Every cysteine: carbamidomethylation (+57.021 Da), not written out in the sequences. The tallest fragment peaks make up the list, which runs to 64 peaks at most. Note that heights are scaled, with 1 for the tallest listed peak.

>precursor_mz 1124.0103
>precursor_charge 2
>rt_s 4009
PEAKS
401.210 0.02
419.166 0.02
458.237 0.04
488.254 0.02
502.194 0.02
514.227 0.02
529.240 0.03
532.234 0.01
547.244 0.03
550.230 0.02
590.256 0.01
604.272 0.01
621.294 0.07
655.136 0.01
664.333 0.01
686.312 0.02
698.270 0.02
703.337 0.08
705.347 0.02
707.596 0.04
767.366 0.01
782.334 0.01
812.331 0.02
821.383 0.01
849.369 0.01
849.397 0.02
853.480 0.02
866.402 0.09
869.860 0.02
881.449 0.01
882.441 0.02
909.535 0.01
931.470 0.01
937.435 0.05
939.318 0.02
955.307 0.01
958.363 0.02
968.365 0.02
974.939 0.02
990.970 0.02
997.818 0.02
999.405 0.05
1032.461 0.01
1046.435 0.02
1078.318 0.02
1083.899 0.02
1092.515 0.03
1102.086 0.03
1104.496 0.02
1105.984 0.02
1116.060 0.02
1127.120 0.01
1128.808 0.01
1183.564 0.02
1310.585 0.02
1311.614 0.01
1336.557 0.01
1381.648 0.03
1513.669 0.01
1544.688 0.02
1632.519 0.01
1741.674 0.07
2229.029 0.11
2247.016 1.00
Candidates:
* ALNTM(+15.99)GVYAGQEDFIYGEPR (prob. 90%)
PTMs: oxidation on M5; Formula: C99H147N25O33S; Precursor mass error: -11.3 ppm; Bonds covered: 11 of 19; Protein: MAGE domain-containing protein (LOC508073, G3MYS0); Residues: 235-254; Precursor neutral mass: 2246.006 Da; Order taken from the database: A1-N3, T4-M5, G10-D13, E18-R20
Identified fragments: 401.210 y3, 458.237 y4, 529.240 b5-H2O, 547.244 b5, 604.272 b6, 621.294 y5, 686.312 b7-NH3, 703.337 b7, 849.369 b8-NH3, 866.402 b8, 881.449 y7, 937.435 b9, 974.939 y17(2+), 1104.496 b11-H2O, 1310.585 y11, 1381.648 y12, 1513.669 b14, 1544.688 y13, 2247.016 precursor

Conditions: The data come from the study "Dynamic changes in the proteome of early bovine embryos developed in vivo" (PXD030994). In terms of species, the sample is from Bos taurus. Sample details: strain: Holstein (donor dams); material: pooled embryos; setting: developed in vivo; time: 8-12 cell stage. Digested with trypsin. The spectra were recorded on timsTOF Pro.